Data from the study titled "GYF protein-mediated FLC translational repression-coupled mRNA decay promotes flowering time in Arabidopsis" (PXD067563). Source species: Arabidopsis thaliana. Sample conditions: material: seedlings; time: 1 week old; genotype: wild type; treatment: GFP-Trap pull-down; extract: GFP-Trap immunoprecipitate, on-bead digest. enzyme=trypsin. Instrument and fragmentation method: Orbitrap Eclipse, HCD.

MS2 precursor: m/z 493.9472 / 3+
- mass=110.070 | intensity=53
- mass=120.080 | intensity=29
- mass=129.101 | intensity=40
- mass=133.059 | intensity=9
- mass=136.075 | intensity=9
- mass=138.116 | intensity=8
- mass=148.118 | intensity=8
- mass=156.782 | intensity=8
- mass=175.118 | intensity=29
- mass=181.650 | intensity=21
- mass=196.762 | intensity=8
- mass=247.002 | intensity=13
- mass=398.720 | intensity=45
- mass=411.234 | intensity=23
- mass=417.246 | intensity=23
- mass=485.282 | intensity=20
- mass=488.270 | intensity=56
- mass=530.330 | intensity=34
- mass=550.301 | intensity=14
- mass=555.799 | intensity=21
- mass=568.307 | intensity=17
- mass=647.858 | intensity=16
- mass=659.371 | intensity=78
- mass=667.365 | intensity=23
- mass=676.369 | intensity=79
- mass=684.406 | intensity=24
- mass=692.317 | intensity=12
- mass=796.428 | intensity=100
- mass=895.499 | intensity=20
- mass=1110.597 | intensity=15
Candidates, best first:
* KGALNTVHEILER, 99%
Modifications: none; Formula: C64H110N20O20; Precursor error: -0.5 ppm; Intensity explained: 77%; Precursor neutral mass: 1478.820 Da; Stretches of unproven order: A3-L4, N5-T6, L11-E12
Peak annotations:
y1 175.118
y3 417.246
y4 530.330
y5 659.371
y6 796.428
y6²⁺ 398.720
y7 895.499
y9 1110.597
y9²⁺ 555.799
y11²⁺ 647.858
y12²⁺ 676.369
b7 684.406
b8²⁺ 411.234
b3-H2O²⁺ 120.080
b6-NH3 568.307
precursor-NH3³⁺ 488.270
imm(H) 110.070